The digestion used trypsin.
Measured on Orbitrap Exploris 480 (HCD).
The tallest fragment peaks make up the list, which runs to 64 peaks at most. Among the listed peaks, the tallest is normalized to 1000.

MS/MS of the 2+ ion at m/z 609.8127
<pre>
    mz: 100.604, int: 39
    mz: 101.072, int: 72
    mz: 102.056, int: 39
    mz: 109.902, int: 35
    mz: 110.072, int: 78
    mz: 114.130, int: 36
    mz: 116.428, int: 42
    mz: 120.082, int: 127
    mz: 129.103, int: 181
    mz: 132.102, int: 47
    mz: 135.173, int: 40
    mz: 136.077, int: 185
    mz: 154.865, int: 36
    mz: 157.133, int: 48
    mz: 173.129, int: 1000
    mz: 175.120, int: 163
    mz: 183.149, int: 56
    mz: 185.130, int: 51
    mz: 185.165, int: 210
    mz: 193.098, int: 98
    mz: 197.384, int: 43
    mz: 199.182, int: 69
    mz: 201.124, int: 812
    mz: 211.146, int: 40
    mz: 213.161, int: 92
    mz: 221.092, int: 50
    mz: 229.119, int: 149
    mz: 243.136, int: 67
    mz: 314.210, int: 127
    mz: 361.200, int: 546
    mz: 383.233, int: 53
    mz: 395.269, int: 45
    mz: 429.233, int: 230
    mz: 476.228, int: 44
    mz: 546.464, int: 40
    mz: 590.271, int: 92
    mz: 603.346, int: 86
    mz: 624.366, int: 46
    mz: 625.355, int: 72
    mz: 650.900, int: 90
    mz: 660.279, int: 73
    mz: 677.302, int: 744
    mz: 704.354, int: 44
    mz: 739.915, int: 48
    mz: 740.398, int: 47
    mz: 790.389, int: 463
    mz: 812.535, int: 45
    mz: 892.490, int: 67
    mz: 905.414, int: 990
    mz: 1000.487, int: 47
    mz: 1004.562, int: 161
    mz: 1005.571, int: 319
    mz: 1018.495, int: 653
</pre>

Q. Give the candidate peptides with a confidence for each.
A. SLLDISNDWR 0.99

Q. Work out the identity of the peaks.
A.
173.129 a_2
175.120 y_1
201.124 b_2
229.119 internal-LD
314.210 b_3
361.200 y_2
429.233 b_4
476.228 y_3
590.271 y_4
660.279 y_5-17
677.302 y_5
790.389 y_6
905.414 y_7
1000.487 y_8-18
1018.495 y_8